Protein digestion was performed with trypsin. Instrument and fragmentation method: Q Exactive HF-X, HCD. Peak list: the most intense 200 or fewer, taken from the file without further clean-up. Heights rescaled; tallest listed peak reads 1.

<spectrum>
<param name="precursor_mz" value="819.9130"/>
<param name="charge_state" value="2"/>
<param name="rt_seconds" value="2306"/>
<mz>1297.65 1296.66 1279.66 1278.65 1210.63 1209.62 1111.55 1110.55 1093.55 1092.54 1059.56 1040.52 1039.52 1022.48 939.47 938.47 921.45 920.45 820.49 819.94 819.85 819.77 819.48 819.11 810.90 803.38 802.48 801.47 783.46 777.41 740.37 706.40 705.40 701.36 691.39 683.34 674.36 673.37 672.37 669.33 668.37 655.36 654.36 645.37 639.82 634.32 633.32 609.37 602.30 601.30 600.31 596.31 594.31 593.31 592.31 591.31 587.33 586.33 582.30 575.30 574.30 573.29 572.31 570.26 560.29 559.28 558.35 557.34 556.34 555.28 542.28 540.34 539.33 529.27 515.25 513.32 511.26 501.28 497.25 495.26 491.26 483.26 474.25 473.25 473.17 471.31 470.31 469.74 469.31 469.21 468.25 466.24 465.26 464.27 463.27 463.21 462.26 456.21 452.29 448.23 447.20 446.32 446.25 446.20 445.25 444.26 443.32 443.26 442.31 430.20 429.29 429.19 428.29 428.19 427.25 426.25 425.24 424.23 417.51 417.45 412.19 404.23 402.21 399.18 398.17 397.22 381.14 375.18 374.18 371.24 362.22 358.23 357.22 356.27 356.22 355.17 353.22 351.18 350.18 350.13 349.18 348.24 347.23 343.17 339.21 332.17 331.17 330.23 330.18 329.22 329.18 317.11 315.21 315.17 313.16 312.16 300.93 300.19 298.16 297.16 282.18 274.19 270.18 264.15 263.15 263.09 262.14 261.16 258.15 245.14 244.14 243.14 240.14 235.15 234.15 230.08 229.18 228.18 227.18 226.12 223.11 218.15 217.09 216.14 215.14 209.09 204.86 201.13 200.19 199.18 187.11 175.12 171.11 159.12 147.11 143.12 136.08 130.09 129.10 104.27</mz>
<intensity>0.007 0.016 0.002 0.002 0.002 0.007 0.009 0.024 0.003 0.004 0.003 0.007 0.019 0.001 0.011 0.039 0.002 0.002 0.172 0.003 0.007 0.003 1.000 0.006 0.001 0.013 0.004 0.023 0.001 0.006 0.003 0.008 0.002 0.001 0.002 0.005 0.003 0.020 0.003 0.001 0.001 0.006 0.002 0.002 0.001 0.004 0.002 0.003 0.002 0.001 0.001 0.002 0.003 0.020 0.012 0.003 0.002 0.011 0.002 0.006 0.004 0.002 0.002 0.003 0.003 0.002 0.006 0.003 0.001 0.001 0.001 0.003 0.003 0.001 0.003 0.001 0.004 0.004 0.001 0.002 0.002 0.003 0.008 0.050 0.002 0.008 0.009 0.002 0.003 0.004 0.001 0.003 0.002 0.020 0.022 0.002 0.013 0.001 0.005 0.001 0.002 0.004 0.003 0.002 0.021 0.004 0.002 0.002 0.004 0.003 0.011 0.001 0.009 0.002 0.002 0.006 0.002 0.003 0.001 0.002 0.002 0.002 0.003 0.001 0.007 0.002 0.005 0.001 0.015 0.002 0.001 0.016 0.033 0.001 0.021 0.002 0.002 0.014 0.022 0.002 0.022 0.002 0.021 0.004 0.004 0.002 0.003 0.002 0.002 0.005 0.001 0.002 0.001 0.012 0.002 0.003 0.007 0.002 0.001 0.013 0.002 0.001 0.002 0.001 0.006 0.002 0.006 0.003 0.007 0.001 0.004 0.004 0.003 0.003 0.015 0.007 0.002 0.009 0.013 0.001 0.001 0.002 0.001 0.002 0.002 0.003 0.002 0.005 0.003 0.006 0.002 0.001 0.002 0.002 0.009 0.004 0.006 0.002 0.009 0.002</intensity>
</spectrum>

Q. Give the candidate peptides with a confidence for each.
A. GDGISVATPTGSTAYNK
Confidence: 0.99

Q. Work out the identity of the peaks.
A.
  129.10 y1-H2O
  130.09 y1-NH3
  136.08 imm(Y)
  147.11 y1
  230.08 b3
  240.14 GIS-H2O internal
  258.15 GIS internal
  261.16 y2
  282.18 ISV-H2O internal
  300.19 ISV internal
  315.17 a4
  343.17 b4
  371.24 ISVA internal
  402.21 a5
  412.19 b5-H2O
  424.23 y3
  430.20 b5
  469.74 y9(2+)
  495.26 y4
  501.28 a6
  511.26 b6-H2O
  515.25 PTGSTA internal
  529.27 b6
  582.30 b7-H2O
  596.31 y5
  639.82 y13-H2O(2+)
  683.34 y6
  701.36 b8
  740.37 y7
  921.45 y9-NH3
  938.47 y9
  939.47 y9 isotope
  1022.48 y10-NH3
  1039.52 y10
  1040.52 y10 isotope
  1092.54 y11-H2O
  1093.55 y11-H2O isotope
  1110.55 y11
  1111.55 y11 isotope
  1209.62 y12
  1210.63 y12 isotope
  1278.65 y13-H2O
  1279.66 y13-H2O isotope
  1296.66 y13
  1297.65 y13 isotope

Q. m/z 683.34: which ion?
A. Identity of m/z 683.34: y6 - the last 6 residues (STAYNK), charge 1+.

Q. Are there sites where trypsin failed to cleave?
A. Count: 0.

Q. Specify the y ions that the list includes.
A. y1, y2, y3, y4, y5, y6, y7, y9, y10, y11, y12 and y13.

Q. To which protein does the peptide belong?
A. NAD kinase (nadK, A0AB35FXK2, Leuconostoc gelidum), residues 148 to 164 (not unique: other genes encoding it, 1).